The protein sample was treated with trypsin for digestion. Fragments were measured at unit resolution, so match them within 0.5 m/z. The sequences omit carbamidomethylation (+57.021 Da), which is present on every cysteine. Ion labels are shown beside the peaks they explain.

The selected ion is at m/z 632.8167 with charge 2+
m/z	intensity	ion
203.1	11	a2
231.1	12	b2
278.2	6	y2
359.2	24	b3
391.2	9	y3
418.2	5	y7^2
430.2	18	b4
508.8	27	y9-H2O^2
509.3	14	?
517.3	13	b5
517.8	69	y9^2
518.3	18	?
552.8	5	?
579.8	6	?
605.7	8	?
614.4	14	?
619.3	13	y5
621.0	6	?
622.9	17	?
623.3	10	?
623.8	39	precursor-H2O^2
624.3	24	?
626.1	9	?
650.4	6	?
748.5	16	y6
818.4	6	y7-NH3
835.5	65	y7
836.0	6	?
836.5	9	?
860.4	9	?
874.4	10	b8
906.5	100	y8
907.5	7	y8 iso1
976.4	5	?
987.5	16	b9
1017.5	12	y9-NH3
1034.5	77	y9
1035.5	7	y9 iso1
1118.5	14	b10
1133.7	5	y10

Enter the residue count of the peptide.
Peptide length = 11 residues.

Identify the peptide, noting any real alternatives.
MVQASEDLLMK
Conf.: very strong

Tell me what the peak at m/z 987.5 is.
The ion b9 accounts for m/z 987.5: the first 9 residues (MVQASEDLL), charge 1+.